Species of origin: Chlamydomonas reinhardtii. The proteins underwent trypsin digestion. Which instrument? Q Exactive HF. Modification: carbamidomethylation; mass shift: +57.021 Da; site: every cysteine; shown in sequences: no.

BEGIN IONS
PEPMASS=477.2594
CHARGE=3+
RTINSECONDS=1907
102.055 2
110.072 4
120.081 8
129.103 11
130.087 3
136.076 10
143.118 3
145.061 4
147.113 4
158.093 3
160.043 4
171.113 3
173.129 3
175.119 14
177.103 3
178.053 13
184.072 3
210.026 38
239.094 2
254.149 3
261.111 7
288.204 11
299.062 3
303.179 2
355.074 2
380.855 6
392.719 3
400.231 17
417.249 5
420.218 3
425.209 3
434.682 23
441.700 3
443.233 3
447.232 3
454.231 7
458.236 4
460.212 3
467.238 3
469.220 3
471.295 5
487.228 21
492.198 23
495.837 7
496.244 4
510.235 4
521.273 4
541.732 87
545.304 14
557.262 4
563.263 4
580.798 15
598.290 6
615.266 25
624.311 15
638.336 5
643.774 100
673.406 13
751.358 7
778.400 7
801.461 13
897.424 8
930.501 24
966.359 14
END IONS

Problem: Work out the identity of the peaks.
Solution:
ion	m/z
y1	175.119
y2	288.204
y3	417.249
y4	545.304
y5	673.406
y6	801.461
y7	930.501
y9^2	580.798
b8^2	443.233
y1-NH3	158.093
y6-NH3^2	392.719
y8-H2O^2	521.273
a2	129.103
immonium E	102.055

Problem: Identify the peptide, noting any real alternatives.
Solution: VGLTEEQKQEIR, 99%